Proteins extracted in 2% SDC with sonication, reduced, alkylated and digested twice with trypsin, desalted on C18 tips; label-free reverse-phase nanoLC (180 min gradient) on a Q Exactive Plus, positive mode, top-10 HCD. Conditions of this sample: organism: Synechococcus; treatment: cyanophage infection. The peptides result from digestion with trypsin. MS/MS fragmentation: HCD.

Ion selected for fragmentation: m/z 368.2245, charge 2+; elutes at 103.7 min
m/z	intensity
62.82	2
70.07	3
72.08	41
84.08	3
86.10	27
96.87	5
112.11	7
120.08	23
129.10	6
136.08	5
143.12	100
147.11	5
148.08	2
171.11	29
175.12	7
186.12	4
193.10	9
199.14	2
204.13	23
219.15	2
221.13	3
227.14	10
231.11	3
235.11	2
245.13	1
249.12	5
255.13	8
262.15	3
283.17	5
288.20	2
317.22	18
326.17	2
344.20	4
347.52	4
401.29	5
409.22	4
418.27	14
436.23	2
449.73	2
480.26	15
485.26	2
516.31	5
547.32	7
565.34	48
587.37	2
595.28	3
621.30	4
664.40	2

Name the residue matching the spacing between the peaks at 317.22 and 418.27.
A gap of 101.05 fits threonine (T), residue mass 101.05.

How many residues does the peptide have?
Its length is 7 residues.

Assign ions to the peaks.
y1 +K 147.11, y2 +G 204.13, y3 +I 317.22, y4 +T 418.27, y5 +F 565.34, y5²⁺ 283.17, y6 +V 664.40, b2 +AV 171.11, y1-H2O 129.10, y2-H2O 186.12, y5-H2O 547.32, a2 143.12, int. FT-CO 221.13, int. FT-H2O 231.11, int. FT 249.12, immonium V 72.08, immonium K-NH3 84.08, immonium L/I 86.10, immonium F 120.08

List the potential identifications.
1) AVFTIGK 0.99